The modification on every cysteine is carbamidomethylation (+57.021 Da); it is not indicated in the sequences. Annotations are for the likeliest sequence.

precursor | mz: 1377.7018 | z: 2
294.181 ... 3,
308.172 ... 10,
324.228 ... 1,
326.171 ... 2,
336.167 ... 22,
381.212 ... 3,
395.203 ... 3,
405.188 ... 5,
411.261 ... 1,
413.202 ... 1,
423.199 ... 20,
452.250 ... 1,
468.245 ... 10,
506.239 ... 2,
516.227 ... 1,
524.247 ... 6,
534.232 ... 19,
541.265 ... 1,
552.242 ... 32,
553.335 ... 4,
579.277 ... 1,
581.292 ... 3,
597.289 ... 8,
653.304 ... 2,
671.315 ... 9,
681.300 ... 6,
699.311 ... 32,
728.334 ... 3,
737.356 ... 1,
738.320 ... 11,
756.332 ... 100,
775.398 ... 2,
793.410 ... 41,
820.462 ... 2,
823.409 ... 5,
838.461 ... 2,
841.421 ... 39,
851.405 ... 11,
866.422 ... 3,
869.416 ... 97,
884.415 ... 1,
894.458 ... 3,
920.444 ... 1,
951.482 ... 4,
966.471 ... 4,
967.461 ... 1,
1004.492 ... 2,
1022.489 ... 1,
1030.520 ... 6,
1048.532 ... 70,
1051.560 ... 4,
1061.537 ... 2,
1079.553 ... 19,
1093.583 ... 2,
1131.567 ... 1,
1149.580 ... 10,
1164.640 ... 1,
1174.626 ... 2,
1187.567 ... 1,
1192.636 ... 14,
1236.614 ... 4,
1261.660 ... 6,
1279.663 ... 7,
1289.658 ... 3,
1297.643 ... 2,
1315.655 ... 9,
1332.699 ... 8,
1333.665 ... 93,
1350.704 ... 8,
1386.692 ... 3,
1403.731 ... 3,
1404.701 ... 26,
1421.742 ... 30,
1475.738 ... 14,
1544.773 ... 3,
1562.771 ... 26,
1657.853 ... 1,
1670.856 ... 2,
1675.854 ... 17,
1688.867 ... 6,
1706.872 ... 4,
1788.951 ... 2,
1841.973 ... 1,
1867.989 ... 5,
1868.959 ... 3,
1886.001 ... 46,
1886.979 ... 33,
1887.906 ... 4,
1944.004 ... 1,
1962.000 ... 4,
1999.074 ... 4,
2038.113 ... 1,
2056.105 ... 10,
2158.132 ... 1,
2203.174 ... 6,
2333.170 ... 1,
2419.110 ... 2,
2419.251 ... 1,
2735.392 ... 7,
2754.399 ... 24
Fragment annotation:
294.18 → y2 +FK
381.21 → y3 +S
468.25 → y4 +S
597.29 → y5 +E
793.41 → y7 +PV
894.46 → y8 +T
951.48 → y9 +G
1048.53 → y10 +P
1149.58 → y11 +T
1236.61 → y12 +S
1333.67 → y13 +P
1404.70 → y14 +A
1475.74 → y15 +A
1562.77 → y16 +S
1675.85 → y17 +L
1788.95 → y18 +I
1886.00 → y19 +P
1999.07 → y20 +L
2056.11 → y21 +G
2203.17 → y22 +F
2419.25 → y24 +SE
336.17 → b3 +[Formyl]-LGH
423.20 → b4 +S
552.24 → b5 +E
699.31 → b6 +F
756.33 → b7 +G
869.42 → b8 +L
966.47 → b9 +P
1079.55 → b10 +I
1192.64 → b11 +L
1279.66 → b12 +S
1350.70 → b13 +A
1421.74 → b14 +A
1706.87 → b17 +PST
1962.00 → b20 +PGT
2158.13 → b22 +PV
579.28 → y5-H2O
775.40 → y7-H2O
1030.52 → y10-H2O
1131.57 → y11-H2O
1315.66 → y13-H2O
1386.69 → y14-H2O
1544.77 → y16-H2O
1657.85 → y17-H2O
1867.99 → y19-H2O
1868.96 → y19-NH3
1093.58 → y22-NH3^2
405.19 → b4-H2O
534.23 → b5-H2O
681.30 → b6-H2O
738.32 → b7-H2O
851.41 → b8-H2O
1061.54 → b10-H2O
1174.63 → b11-H2O
1261.66 → b12-H2O
1332.70 → b13-H2O
1403.73 → b14-H2O
1688.87 → b17-H2O
1944.00 → b20-H2O
308.17 → a3
395.20 → a4
524.25 → a5
671.32 → a6
728.33 → a7
841.42 → a8
1051.56 → a10
1164.64 → a11
2754.40 → precursor
324.23 → internal LPI
326.17 → internal PVE
411.26 → internal PILS
413.20 → internal PVES
452.25 → internal PGTPV
541.27 → internal PSTPGT
553.34 → internal PILSAA
581.29 → internal PGTPVE
Possible identities:
1. [Formyl]-LGHSEFGLPILSAAPSTPGTPVESSFK	0.90
Modifications: formylation on the N-terminus; Mass error: -0.8 ppm; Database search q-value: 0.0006; Protein match: Biotin carboxylase (SMACR_09567, A0A8S8ZG96); Position in protein: 1134-1160; Protein's organism: Sordaria macrospora

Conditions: Source species: Sordaria macrospora. Experimental condition: material: mycelium; medium: Sordaria Westergaard's medium with 50 nM biotin and 40 mg/L arginine; time: 4 days growth; treatment: biotin boost 10 µM, 30 min; extract: biotin affinity purification (Strep-Tactin). The proteins were cleaved with trypsin. Acquisition instrument: Q Exactive HF. Processing: isotope clusters collapsed and converted to charge 1; other peaks left as measured.